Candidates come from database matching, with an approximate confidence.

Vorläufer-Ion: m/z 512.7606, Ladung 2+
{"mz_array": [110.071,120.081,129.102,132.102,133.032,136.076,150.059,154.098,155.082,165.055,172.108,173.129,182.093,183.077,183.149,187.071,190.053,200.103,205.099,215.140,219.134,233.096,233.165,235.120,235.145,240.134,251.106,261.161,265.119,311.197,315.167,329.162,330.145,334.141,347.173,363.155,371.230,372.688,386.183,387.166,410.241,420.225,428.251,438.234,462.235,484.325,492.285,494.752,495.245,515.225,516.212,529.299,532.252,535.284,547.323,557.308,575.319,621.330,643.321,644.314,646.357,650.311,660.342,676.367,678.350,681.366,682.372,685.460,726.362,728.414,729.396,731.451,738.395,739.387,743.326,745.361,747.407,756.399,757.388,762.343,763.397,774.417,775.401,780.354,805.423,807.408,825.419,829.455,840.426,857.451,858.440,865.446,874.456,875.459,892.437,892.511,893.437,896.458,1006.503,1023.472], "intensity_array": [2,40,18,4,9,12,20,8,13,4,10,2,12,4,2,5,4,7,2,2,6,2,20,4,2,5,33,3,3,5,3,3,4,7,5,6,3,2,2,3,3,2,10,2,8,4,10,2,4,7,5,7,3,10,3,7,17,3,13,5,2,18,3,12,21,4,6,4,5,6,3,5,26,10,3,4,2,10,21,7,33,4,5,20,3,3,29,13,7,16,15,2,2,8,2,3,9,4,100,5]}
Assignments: y1 +M (150.06), y2 +T (251.11), y4 +KI (492.29), y5 +E (621.33), y6 +G (678.35), y7 +F (825.42), y8 +A (896.46), b2 +QA (200.10), b3 +F (347.17), b7 (774.42), b8 +T (875.46), b8(2+) (438.23), y2-H2O (233.10), y6-H2O (660.34), y7-H2O (807.41), b2-H2O (182.09), b2-NH3 (183.08), b3-H2O (329.16), b3-NH3 (330.15), b4-H2O (386.18), b4-NH3 (387.17), b5-H2O (515.23), b5-NH3 (516.21), b6-H2O (643.32), b7-H2O (756.40), b7-NH3 (757.39), b8-H2O (857.45), b8-NH3 (858.44), a2 (172.11), int(GEK) (315.17), int(FGE) (334.14), int(EKI) (371.23), int(GEKI) (428.25), int(FGEK) (462.24), imm F (120.08)
Proposed peptide: QAFGEKITM 0.99
PTMs: none
Molecular formula: C45H73N11O14S
Bond coverage: 7 of 8
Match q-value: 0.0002
Taxon: Homo sapiens
Measured neutral mass: 1023.507 Da
Stretches of unproven order: K6-I7

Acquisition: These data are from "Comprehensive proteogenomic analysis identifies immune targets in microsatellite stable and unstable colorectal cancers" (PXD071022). This one is from Homo sapiens. The sample: material: primary tumor tissue (large intestine); clinical group: colorectal adenocarcinoma; extract: HLA class I peptides (W6/32 immunoprecipitation). Measurement was carried out with no protease digestion. The peptides were measured on Orbitrap Ascend.